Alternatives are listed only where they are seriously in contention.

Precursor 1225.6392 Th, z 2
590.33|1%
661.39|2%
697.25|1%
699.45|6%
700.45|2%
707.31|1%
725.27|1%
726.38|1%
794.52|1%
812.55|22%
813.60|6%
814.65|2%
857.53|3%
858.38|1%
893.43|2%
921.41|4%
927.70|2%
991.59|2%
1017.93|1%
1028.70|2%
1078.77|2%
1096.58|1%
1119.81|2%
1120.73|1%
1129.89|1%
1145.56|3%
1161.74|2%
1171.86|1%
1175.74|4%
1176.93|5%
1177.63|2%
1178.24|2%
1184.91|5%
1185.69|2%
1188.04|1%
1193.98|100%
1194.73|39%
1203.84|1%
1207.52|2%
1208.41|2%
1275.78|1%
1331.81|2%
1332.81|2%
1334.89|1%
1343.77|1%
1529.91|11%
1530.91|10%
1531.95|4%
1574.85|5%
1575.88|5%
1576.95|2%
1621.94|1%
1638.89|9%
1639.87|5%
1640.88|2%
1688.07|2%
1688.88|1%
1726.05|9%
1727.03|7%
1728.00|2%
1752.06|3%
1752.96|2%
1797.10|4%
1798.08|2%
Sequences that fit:
1. PPTGPGM[Oxidation]APVPTGVFTDIPISNIR | 0.80
2. PPTGP[Oxidation]GMAPVPTGVFTDIPISNIR | 0.05
3. something else | 0.15
The peaks do not settle the modification site.
Protein match: Dihydrolipoyllysine-residue acetyltransferase component of pyruvate dehydrogenase complex, mitochondrial (DLAT, P10515)
Position in protein: 406-429
Organism: Homo sapiens
Precursor neutral mass: 2449.264 Da
Fragment annotation (best match): 699.45 y6, 700.45 y6 13C, 812.55 y7, 813.60 y7 13C, 921.41 b10, 927.70 y8, 1028.70 y9, 1175.74 y10, 1331.81 y12, 1529.91 y14, 1530.91 y14 13C, 1638.89 b17, 1639.87 b17 13C, 1726.05 y16, 1727.03 y16 13C, 1752.06 b18, 1752.96 b18 13C, 1797.10 y17, 1798.08 y17 13C

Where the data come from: Taxonomy: Homo sapiens. Sample details: strain: HEK293T; material: cells; treatment: bait: MALAT1-targeting guide RNA; method: CARPID proximity labelling, LC-MS/MS. Protease for the digest: trypsin. MS2 resolution: low (0.5 m/z tolerance).